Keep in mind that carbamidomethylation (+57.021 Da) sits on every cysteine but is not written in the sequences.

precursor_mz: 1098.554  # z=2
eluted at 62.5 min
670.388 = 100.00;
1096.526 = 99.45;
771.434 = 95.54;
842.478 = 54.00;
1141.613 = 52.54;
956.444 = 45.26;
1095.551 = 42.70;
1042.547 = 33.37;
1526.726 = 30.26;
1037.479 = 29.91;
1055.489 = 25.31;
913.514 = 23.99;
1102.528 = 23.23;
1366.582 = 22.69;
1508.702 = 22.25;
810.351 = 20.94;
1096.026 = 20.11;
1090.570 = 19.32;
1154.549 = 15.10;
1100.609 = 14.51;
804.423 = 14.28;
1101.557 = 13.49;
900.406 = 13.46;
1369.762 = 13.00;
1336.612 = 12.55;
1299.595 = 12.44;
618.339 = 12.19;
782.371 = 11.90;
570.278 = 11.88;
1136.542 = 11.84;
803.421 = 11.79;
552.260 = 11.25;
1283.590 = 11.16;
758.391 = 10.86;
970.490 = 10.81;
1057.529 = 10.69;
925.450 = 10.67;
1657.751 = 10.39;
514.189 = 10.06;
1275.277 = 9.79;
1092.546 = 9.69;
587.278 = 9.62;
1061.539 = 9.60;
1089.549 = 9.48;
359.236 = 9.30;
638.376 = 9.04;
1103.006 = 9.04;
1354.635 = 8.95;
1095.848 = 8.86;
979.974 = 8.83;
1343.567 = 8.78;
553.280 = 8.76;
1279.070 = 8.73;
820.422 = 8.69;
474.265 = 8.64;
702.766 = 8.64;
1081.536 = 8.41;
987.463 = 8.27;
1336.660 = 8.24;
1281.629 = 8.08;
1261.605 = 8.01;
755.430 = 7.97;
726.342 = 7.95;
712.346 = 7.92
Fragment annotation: y3 at 359.236, y4 at 474.265, y6 at 670.388, y7 at 771.434, y8 at 842.478, y9 at 913.514, y10 at 1042.547, y11 at 1141.613, b5 at 570.278, b9 at 1055.489, b10 at 1154.549, b11 at 1283.590, b12 at 1354.635, b14 at 1526.726, b5-H2O at 552.260, b7-H2O at 810.351, b9-H2O at 1037.479, b10-H2O at 1136.542, b12-H2O at 1336.612, b14-H2O at 1508.702, prec-H2O(2+) at 1089.549
Top candidate: EPETLEEQVVEAATPVDAIR
Conf.: probable
Modified residues: none
Calculated monoisotopic mass: 2195.0958 Da
Intensity explained: 48%
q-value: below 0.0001
Observed mass: 2195.093 Da
Residues the ladder does not order: E1-L5, E6-V9, P15-V16, A18-R20

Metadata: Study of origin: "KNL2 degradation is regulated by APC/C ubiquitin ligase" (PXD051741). Biological source: Arabidopsis thaliana. Conditions of this sample: extract: IgG bead affinity purification, in-gel tryptic digest. Digestion was done with trypsin. Instrument: maXis.